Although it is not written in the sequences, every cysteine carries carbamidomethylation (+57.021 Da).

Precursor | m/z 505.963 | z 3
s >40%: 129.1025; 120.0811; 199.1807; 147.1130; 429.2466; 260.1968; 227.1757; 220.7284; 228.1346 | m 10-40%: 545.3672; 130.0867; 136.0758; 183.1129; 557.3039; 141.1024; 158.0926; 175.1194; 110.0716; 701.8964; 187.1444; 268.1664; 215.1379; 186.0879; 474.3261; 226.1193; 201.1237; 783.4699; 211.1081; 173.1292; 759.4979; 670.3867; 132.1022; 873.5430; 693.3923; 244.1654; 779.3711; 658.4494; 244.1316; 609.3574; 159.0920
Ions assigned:
y1-H2O+ 129.10
y1+ 147.11
y2+ 260.20
b2+ 228.13
y5+ 545.37
y1-NH3+ 130.09
y13++ 701.90
y3++ 187.14
y4+ 474.33
b2-NH3+ 211.11
y7+ 759.50
y8+ 873.54
y13-NH3++ 693.39
y6+ 658.45
y11++ 609.36
Hits: {"INATDKNTLATLLK": "99%"}
Calculated monoisotopic mass: 1514.8668 Da; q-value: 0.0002; Observed mass: 1514.867 Da

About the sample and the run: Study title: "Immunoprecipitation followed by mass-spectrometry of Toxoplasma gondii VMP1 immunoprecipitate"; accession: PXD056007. Material from Toxoplasma gondii RH was analysed. Proteins were proteolysed with trypsin. Instrument = Q Exactive HF; fragmentation = HCD.